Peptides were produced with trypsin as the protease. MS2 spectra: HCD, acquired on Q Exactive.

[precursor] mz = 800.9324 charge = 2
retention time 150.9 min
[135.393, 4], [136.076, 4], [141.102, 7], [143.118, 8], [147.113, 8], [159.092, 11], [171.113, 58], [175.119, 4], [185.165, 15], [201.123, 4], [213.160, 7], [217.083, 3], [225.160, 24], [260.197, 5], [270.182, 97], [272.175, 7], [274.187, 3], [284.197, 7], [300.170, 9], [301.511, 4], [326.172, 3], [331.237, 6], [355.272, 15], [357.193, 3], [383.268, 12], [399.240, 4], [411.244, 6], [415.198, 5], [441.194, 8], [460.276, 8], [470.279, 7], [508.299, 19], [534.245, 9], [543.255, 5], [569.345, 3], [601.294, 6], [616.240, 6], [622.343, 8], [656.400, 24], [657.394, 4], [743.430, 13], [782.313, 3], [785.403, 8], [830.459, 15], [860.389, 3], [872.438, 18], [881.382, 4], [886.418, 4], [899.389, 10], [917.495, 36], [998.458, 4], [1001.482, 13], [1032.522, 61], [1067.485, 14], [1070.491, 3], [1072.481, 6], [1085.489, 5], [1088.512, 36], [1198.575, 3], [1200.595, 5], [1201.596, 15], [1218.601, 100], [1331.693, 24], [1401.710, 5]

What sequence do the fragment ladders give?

Precursor m/z 800.9324, charge 2+, neutral mass 1599.850 Da.

The y series is read from the C-terminus and starts from water plus a proton (19.018):
y1 147.113: +128.095 = K
y2 260.197: +113.084 = L/I
y3 331.237: +71.040 = A
y4 460.276: +129.039 = E
y6 656.400: +196.124 = tentatively P + V, order unknown
y7 743.430: +87.030 = S
y8 830.459: +87.029 = S
y9 917.495: +87.036 = S
y10 1032.522: +115.027 = D
y11 1218.601: +186.079 = W
y12 1331.693: +113.092 = L/I
From the final y ion to the whole peptide (MH+): 269.16 = a gap, left open

Beginning at a proton (1.007), read the b ions from the N-terminus:
b2 171.113: +170.106 = tentatively A + V, or G + L/I, order unknown
b3 270.182: +99.069 = V
b4 383.268: +113.086 = L/I
b5 569.345: +186.077 = W

Putting the steps together: [170.106 Da]VLWDSSS[196.124 Da]EALK. This is not a full sequence. Any L could be I.

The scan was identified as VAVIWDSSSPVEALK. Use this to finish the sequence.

The gap of 170.106 is VA, calculated 170.106.
The gap of 196.124 is PV, calculated 196.121.
Total: 1599.851 Da calculated, 1599.850 Da from the precursor.

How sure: high, 99%
Explained peaks: 147.113 y1, 260.197 y2, 331.237 y3, 460.276 y4, 656.400 y6, 743.430 y7, 830.459 y8, 917.495 y9, 1032.522 y10, 1218.601 y11, 1331.693 y12, 171.113 b2, 270.182 b3, 383.268 b4, 569.345 b5, 1200.595 y11-H2O, 601.294 y11-NH3++, 143.118 a2, 355.272 a4, 185.165 internal-VI-CO, 213.160 internal-VI, 272.175 internal-IW-CO, 284.197 internal-AVI, 300.170 internal-IW, 326.172 internal-PVE, 399.240 internal-VIW, 415.198 internal-IWD, 470.279 internal-AVIW, 159.092 Imm-W
Probable co-eluting peptide: TPEQC[Carbamidomethyl]PSVVSLLSESYNPHVR, charge 3, m/z 800.39; its peaks: 175.119 y1, 274.187 y2, 411.244 y3, 508.299 y4, 616.240 b5, 622.343 y5, 785.403 y6, 872.438 y7, 899.389 b8, 998.458 b9, 1001.482 y8, 1085.489 b10, 1088.512 y9, 1198.575 b11, 1201.596 y10, 1401.710 y12